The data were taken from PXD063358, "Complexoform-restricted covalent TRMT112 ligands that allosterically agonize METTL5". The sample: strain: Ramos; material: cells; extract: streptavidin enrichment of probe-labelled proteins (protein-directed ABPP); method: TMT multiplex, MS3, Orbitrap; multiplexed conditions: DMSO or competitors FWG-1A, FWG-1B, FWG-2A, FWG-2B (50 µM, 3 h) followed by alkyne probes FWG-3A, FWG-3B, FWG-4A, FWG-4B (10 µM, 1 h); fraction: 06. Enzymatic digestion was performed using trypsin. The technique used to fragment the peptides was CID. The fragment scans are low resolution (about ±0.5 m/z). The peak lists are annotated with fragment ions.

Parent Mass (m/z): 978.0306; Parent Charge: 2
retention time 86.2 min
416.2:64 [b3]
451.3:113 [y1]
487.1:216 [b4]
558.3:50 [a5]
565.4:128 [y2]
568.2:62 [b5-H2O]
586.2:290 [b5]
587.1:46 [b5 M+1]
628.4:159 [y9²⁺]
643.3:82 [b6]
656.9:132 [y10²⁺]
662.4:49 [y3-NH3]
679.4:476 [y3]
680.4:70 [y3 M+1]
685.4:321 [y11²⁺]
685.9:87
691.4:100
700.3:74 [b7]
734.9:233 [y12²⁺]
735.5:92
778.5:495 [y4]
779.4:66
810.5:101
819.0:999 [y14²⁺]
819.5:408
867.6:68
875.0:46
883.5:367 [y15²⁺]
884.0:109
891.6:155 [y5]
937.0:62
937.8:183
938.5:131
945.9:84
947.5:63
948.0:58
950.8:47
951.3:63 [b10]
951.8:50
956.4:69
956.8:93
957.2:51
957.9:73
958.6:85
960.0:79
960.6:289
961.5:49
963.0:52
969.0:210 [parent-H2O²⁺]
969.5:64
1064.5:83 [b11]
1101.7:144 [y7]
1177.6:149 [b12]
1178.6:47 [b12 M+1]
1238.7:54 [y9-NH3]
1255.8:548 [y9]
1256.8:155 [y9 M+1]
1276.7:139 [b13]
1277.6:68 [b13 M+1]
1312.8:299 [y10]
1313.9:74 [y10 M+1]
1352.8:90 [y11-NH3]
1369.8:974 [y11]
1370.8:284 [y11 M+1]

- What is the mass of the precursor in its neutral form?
  Take the m/z, subtract 1.00728, multiply what remains by 2, and you get 1954.047 Da.

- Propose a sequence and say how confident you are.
  1) [Acetyl]-M[Oxidation]EPAVGGPGPLIVNNK[TMTpro] (confidence 0.99)

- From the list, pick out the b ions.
  b3, b4, b5, b6, b7, b10, b11, b12 and b13.

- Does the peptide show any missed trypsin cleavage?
  No missed sites.

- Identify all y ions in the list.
  y1, y2, y3, y4, y5, y7, y9, y10, y11, y12, y14 and y15.

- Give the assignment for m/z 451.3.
  m/z: 451.3 | Ion: y1 | Description: the last residue (K), charge 1+